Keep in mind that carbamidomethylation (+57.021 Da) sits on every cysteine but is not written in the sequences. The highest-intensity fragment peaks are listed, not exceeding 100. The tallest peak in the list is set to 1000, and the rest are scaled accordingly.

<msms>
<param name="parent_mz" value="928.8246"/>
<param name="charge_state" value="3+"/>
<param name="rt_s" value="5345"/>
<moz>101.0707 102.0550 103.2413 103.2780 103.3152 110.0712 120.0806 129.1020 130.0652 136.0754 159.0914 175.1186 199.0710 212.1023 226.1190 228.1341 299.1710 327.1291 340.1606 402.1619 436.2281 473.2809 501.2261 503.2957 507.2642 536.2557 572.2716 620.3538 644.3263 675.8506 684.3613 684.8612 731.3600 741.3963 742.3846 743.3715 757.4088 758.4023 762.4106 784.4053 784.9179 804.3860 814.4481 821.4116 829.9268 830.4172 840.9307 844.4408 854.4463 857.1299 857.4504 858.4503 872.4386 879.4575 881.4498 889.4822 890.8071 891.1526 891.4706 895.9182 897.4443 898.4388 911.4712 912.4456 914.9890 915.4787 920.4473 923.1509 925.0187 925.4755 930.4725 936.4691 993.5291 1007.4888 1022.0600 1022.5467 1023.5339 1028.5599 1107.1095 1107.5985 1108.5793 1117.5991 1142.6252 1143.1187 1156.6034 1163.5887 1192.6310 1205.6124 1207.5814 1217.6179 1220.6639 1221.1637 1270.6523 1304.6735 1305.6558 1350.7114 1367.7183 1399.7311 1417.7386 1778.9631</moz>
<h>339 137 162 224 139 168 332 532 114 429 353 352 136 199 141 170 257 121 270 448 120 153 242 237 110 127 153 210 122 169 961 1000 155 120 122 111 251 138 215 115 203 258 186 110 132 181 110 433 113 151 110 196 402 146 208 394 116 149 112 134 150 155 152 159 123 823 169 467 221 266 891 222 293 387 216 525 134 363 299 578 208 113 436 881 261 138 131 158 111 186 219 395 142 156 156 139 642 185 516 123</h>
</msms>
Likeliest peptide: N[Deamidated]TQGVAGLGHAPISLPNQLASHFGLQR
Reliability: 0.98
Runners-up: none
Modifications: deamidation on N1
Chemical formula: C122H194N38O37
Monoisotopic mass: 2783.4467 Da
Share of listed intensity explained: 58%
Measured neutral mass: 2783.452 Da
Stretches of unproven order: N1-Q3, G7-L8, P12-I13, G24-Q26
Annotation: 101.0707 Q immonium | 110.0712 H immonium | 120.0806 F immonium | 175.1186 y1 | 199.0710 b2-18 | 212.1023 internal PN | 228.1341 internal GVA | 299.1710 internal GLQ | 327.1291 b3-18 | 340.1606 internal PNQ | 402.1619 b4 | 473.2809 y4 | 501.2261 b5 | 572.2716 b6 | 620.3538 y5 | 644.3263 b14-17^2 | 675.8506 y12-17^2 | 684.3613 y12^2 | 684.8612 y12^2 M+1 | 742.3846 b8 | 757.4088 y6 | 784.4053 y14^2 | 844.4408 y7 | 889.4822 y16^2 | 898.4388 y8-17 | 915.4787 y8 | 923.1509 precursor-17^3 | 925.0187 y17^2 | 936.4691 b10 | 993.5291 y18^2 | 1007.4888 b11 | 1022.0600 y19^2 | 1028.5599 y9 | 1107.1095 y21^2 | 1142.6252 y22^2 | 1143.1187 y22^2 M+1 | 1156.6034 y10 | 1217.6179 b13 | 1220.6639 y24^2 | 1221.1637 y24^2 M+1 | 1270.6523 y11 | 1304.6735 b14 | 1305.6558 b26^2 | 1350.7114 y12-17 | 1367.7183 y12 | 1399.7311 b15-18 | 1417.7386 b15

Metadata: The peptides result from digestion with trypsin. Peptides were fragmented with HCD and the spectra were recorded on Orbitrap Exploris 480.